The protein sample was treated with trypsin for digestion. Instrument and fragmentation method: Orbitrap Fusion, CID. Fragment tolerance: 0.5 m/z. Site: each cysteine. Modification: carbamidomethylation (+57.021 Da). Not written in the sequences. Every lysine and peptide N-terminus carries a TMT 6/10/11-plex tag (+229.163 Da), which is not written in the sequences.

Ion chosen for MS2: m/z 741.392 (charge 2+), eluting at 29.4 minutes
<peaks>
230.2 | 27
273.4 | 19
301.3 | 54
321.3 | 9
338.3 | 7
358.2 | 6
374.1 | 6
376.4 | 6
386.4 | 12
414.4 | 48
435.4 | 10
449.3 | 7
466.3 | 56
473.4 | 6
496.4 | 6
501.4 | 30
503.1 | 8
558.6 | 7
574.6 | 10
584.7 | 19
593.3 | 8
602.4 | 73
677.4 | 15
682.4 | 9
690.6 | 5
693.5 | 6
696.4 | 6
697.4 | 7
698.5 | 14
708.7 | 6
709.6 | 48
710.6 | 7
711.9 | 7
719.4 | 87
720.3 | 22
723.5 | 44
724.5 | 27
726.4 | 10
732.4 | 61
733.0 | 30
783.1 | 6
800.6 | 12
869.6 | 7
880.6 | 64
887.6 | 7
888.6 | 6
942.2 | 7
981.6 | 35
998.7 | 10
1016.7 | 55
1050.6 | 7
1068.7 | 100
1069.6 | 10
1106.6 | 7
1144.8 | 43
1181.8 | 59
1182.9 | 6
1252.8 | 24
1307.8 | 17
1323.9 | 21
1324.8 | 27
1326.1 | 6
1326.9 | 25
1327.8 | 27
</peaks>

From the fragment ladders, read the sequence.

The precursor at m/z 741.392 with charge 2+ has a neutral mass of 1480.769 Da.

y ladder from the C-terminus, baseline water + proton = 19.018:
y2 338.3: +319.3 = a mass that would fit R + Y
y3 466.3: +128.0 = Q
y5 682.4: +216.1 = a mass that would fit D + T, or E + S
y7 880.6: +198.2 = a mass that would fit P + T, or V + V
y8 981.6: +101.0 = T
y9 1068.7: +87.1 = S
y10 1181.8: +113.1 = L/I
The gap from the last y ion to the whole peptide (MH+) is 300.0, which corresponds to A with the terminal +229.16

b ions, from the N-terminus, starting at a proton (1.007):
b1 301.3: +300.3 = A with the terminal +229.16
b2 414.4: +113.1 = L/I
b3 501.4: +87.0 = S
b4 602.4: +101.0 = T
b6 800.6: +198.2 = a mass that would fit P + T, or V + V
b7 887.6: +87.0 = S
b8 1016.7: +129.1 = E
b9 1144.8: +128.1 = Q
b10 1307.8: +163.0 = Y
MH+ less water exceeds the last b ion by 156.0, corresponding to R

So far the sequence reads ALST<gap 198.2>SEQYR, with masses in place of the unread parts. Any L could be I.

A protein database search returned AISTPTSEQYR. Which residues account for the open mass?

Gap 198.2 -> PT (198.100)
The whole peptide comes to 1480.772 Da, against 1480.769 measured.

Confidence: secure, 99%
Matched peaks:
a1	273.4
b1	301.3
y2-NH3	321.3
y2	338.3
a2	386.4
b2	414.4
y3-NH3	449.3
y3	466.3
a3	473.4
b3	501.4
a4	574.6
b4	602.4
y5	682.4
parent-H2O(2+)	732.4
b6	800.6
b7-H2O	869.6
y7	880.6
b7	887.6
y8	981.6
b8-H2O	998.7
b8	1016.7
y9-H2O	1050.6
y9	1068.7
y9 iso1	1069.6
b9	1144.8
y10	1181.8
y10 iso1	1182.9
b10	1307.8